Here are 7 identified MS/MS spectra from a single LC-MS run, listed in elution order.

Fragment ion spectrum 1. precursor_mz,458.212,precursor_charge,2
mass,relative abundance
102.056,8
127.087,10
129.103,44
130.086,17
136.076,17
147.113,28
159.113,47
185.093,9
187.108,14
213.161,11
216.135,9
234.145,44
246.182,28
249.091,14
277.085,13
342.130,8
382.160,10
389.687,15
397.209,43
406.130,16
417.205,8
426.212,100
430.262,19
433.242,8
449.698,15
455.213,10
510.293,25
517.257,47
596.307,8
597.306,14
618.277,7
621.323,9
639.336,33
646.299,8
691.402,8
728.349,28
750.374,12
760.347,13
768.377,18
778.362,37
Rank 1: M(ox)EEIYSK
Chance of being right: 99%
Close rivals: nothing close
Modified residues: oxidation on M1
Molecular formula: C39H62N8O15S
Residues the ladder does not order: none
Labelled peaks: E immonium 102.056; y1-H2O 129.103; y1-NH3 130.086; Y immonium 136.076; y1 147.113; y2-H2O 216.135; y2 234.145; a2 249.091; b2 277.085; b3-CH4SO 342.130; y3 397.209; b3 406.130; parent-CH4SO^2 426.212; parent-NH3^2 449.698; b4-CH4SO 455.213; y4 510.293; b5-CH4SO 618.277; y5-H2O 621.323; y5 639.336; y6-H2O 750.374; y6 768.377

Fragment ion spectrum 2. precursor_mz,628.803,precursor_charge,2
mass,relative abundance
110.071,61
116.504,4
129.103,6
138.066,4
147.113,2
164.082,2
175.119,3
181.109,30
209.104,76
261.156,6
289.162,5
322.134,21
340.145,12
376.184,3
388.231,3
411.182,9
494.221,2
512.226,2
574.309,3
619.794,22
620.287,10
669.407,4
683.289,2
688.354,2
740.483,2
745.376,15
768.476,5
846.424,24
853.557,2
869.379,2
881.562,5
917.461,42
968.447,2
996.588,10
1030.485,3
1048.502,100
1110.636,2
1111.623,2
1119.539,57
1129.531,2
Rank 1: HAMATGNWVGGR
Chance of being right: 99%
Close rivals: nothing close
Modified residues: none
Molecular formula: C53H81N19O15S
Residues the ladder does not order: none
Labelled peaks: H immonium 110.071; y1 175.119; a2 181.109; b2 209.104; y3 289.162; b3-H2O 322.134; b3 340.145; y4 388.231; b4 411.182; b5-H2O 494.221; b5 512.226; y5 574.309; parent-H2O^2 619.794; parent-NH3^2 620.287; b7 683.289; y6 688.354; y7 745.376; y8 846.424; b8 869.379; y9 917.461; b9 968.447; y10-H2O 1030.485; y10 1048.502; y11 1119.539

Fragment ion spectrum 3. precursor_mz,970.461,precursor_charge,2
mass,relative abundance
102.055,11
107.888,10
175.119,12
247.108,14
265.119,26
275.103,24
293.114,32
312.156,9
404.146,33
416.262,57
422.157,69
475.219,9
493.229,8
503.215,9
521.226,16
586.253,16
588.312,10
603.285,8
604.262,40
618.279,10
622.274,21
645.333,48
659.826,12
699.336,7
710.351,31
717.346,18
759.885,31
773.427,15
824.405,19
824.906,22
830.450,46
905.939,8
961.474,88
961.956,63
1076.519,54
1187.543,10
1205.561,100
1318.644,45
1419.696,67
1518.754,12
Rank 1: EYEVTIEDMGKGGDGIAR
Chance of being right: 99%
Close rivals: nothing close
Modified residues: none
Molecular formula: C81H130N22O31S
Residues the ladder does not order: D8-M9, G13-D14, G15-A17
Labelled peaks: a1 102.055; y1 175.119; a2 265.119; b2-H2O 275.103; b2 293.114; b3-H2O 404.146; y4 416.262; b3 422.157; a4 493.229; b4-H2O 503.215; b4 521.226; y6 588.312; y12^2 603.285; b5-H2O 604.262; b5 622.274; y7 645.333; y13^2 659.826; y14^2 710.351; b6-H2O 717.346; y15^2 759.885; y8 773.427; y16^2 824.405; y16^2+i 824.906; y9 830.450; y17^2 905.939; y11 1076.519; y12-H2O 1187.543; y12 1205.561; y13 1318.644; y14 1419.696; y15 1518.754

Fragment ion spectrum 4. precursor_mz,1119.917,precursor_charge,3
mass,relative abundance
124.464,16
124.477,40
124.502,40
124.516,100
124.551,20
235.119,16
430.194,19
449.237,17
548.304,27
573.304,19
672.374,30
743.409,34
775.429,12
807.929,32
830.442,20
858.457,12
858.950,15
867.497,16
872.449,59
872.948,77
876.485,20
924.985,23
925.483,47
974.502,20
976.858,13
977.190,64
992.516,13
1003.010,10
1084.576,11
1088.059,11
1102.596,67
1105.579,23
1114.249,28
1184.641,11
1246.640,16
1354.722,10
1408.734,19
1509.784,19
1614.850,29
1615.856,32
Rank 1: TVNDIPERPEVMKPHPYGLTTDELLHISR
Chance of being right: 90%
Close rivals: nothing close
Modified residues: none
Molecular formula: C148H237N41O46S
Residues the ladder does not order: T1-D4, I5-R8, P9-K13, P14-H15, P16-Y17, G18-L19, T20-D22, E23-R29
Labelled peaks: b4 430.194; y14^2 807.929; y7 867.497; b15^2 872.449; b15^2+i 872.948; y16^2 924.985; b8 925.483; parent-NH3^3 1114.249; y10 1184.641; y12 1354.722; b13 1509.784; y14 1614.850; y14+i 1615.856

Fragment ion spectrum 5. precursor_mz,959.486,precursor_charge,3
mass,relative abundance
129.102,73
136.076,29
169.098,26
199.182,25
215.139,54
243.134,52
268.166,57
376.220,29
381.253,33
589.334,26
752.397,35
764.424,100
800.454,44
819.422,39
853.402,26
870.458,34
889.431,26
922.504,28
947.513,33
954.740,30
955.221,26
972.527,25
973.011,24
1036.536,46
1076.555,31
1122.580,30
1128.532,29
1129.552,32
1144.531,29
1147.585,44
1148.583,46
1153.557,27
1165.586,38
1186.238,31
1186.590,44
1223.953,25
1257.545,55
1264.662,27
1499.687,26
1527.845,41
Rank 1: IIGIDDENEEEIEIVENGLYNVTQK
Chance of being right: 90%
Close rivals: nothing close
Modified residues: none
Molecular formula: C124H198N30O48
Residues the ladder does not order: I1-E11, I12-E13, G18-L19, N21-V22, T23-K25
Labelled peaks: y1-H2O 129.102; Y immonium 136.076; a2 199.182; y3 376.220; y5 589.334; y6 752.397; b8-NH3 853.402; y8 922.504; y9 1036.536; y10-H2O 1147.585; y10-H2O+i 1148.583; y10 1165.586; b11 1257.545; y11 1264.662; b13 1499.687

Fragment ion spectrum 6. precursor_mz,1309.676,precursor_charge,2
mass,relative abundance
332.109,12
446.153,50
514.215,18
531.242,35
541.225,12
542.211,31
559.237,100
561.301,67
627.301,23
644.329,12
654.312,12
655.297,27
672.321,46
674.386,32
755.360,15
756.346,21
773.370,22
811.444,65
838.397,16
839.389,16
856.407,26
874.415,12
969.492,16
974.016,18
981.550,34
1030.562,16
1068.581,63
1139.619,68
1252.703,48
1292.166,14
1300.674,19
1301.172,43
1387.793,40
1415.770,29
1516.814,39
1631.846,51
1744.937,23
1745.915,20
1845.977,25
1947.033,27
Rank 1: SDENLLTTLDTYLASGIHIGTQQK
Chance of being right: 99%
Close rivals: nothing close
Modified residues: none
Molecular formula: C113H184N30O41
Residues the ladder does not order: S1-E3, G16-I17, G20-K24
Labelled peaks: b3 332.109; b4 446.153; a5 531.242; b5-H2O 541.225; b5-NH3 542.211; b5 559.237; y5 561.301; a6 644.329; b6-H2O 654.312; b6-NH3 655.297; b6 672.321; y6 674.386; b7-H2O 755.360; b7-NH3 756.346; b7 773.370; y7 811.444; b8-H2O 856.407; b8 874.415; b9-H2O 969.492; y18^2 974.016; y9 981.550; y19^2 1030.562; y10 1068.581; y11 1139.619; y12 1252.703; parent-H2O^2 1300.674; parent-H2O^2+i 1301.172; y13 1415.770; y14 1516.814; y15 1631.846; y16 1744.937; y17 1845.977; y18 1947.033

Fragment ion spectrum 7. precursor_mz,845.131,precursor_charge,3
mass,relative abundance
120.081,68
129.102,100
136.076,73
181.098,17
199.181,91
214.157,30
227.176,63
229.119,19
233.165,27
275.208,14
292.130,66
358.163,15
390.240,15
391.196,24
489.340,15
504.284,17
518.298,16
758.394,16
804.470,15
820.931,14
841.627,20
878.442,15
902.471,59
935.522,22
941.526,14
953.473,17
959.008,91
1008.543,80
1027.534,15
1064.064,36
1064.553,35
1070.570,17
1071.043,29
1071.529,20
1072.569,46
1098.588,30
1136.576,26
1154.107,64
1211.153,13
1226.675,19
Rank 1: LLYQVIYDDLAKYMSLDTLKK
Chance of being right: 99%
Close rivals: nothing close
Modified residues: none
Molecular formula: C118H189N25O34S
Residues the ladder does not order: D9-A11, M14-D17, T18-L19
Labelled peaks: y1-H2O 129.102; Y immonium 136.076; a2 199.181; b2 227.176; int DL 229.119; y2 275.208; int YQ 292.130; b3 390.240; int YQV 391.196; y4 489.340; int LYQV 504.284; b4 518.298; y14^2 820.931; y15^2 902.471; y8 935.522; y16^2 959.008; b8 1008.543; y18-NH3^2 1064.064; y18^2 1072.569; y9 1098.588; y19^2 1154.107; y10 1226.675

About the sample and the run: Species in the dataset: Nitratidesulfovibrio vulgaris str. Hildenborough and Methanococcus maripaludis S2. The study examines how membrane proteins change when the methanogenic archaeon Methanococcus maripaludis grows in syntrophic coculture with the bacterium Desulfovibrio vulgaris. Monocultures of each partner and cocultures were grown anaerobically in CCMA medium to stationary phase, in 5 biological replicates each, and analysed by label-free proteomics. Experimental condition: treatment: monoculture; material: whole cells; medium: CCMA medium, anaerobic, 37 °C; time: stationary phase. The proteins had been digested by trypsin. Recorded with HCD fragmentation (instrument: Orbitrap Exploris 480).